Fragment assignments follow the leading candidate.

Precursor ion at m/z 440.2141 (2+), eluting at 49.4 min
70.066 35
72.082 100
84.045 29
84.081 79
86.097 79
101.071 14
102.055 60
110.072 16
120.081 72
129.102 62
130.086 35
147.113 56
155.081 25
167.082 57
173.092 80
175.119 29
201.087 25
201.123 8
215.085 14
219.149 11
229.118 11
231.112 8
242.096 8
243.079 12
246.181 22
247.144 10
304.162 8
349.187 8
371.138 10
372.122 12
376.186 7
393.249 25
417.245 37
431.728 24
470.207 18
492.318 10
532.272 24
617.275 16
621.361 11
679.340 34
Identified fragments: 175.119 y1 +R; 304.162 y2 +E; 417.245 y3 +L; 532.272 y4 +D; 679.340 y5 +F; 201.087 b2 +AE; 173.092 a2; 376.186 int FDL; 84.045 imm(E-H2O); 86.097 imm(L/I); 102.055 imm(E); 120.081 imm(F)
Putative IDs:
- AEFDLER [98%]
Formula: C38H58N10O14; Monoisotopic mass: 878.4134 Da; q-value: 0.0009; From protein: UDP-glucose 4-epimerase (zbtb8a, A0A8C4DCH4); Residues: 330-336; Species: Dicentrarchus labrax; Measured neutral mass: 878.414 Da; Stretches of unproven order: A1-E2

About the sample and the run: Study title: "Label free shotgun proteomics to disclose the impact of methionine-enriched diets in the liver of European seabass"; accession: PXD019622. Sample organism: Dicentrarchus labrax. Sample conditions: material: liver; time: 85 days of feeding. The peptides result from digestion with trypsin. Which instrument? Q Exactive.